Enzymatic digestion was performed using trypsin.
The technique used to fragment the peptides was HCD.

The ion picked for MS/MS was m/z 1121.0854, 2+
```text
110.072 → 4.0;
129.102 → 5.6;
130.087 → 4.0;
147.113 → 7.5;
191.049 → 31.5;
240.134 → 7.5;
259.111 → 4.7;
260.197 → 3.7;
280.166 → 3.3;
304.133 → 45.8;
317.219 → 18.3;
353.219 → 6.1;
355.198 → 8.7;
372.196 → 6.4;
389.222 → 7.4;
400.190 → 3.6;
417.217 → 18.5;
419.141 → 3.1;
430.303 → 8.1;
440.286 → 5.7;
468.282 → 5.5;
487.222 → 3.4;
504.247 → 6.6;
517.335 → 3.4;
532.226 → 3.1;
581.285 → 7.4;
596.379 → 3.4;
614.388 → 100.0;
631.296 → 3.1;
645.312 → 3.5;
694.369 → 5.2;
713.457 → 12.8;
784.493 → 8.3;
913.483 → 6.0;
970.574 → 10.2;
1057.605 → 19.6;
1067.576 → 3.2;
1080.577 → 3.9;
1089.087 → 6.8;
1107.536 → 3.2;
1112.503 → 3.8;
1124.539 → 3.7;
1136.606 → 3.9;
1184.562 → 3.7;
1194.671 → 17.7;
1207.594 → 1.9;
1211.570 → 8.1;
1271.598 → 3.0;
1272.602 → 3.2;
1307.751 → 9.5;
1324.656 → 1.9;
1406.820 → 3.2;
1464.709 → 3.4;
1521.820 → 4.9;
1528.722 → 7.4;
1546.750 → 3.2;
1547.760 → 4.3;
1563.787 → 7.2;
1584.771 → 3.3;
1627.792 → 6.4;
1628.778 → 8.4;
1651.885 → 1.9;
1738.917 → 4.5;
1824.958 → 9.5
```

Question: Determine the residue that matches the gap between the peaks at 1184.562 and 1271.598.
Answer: The spacing comes out at 87.036. That corresponds to serine (S), residue mass 87.032.

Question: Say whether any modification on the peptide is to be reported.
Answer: The answer is yes: carbamylation on the N-terminus and oxidation on M1.

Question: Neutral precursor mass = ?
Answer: Take the m/z, subtract 1.00728, multiply what remains by 2, and you get 2240.156 Da.

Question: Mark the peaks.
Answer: 147.113 is y1 +K, 260.197 is y2 +L, 317.219 is y3 +G, 430.303 is y4 +L, 517.335 is y5 +S, 614.388 is y6 +P, 713.457 is y7 +V, 784.493 is y8 +A, 970.574 is y9 +W, 1057.605 is y10 +S, 1194.671 is y11 +H, 1307.751 is y12 +L, 1406.820 is y13 +V, 1824.958 is y17, 191.049 is b1 +[+43.0058]-M[+15.9949], 304.133 is b2 +L, 417.217 is b3 +I, 504.247 is b4 +S, 1184.562 is b10, 1271.598 is b11 +S, 1528.722 is b13 +WA, 1627.792 is b14 +V, 129.102 is y1-H2O, 130.087 is y1-NH3, 596.379 is y6-H2O, 240.134 is b2-CH4SO, 353.219 is b3-CH4SO, 1207.594 is b11-CH4SO, 1464.709 is b13-CH4SO, 1563.787 is b14-CH4SO, 389.222 is a3, 1089.087 is prec-CH4SO^2+, 355.198 is internal-AVPS, 419.141 is internal-SSED, 468.282 is internal-PSLGL, 110.072 is H immonium, 1272.602 is b11 isotope

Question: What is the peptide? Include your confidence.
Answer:
#1 [+43.0058]-M[+15.9949]LISSEDVLHSWAVPSLGLK 0.90

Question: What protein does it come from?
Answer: Cytochrome c oxidase subunit 2 (Mtco2, P00405), residues 152 to 171 (shared; other genes: 1).

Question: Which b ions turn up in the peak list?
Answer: b1, b2, b3, b4, b10, b11, b13 and b14.

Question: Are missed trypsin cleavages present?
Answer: Count: 0.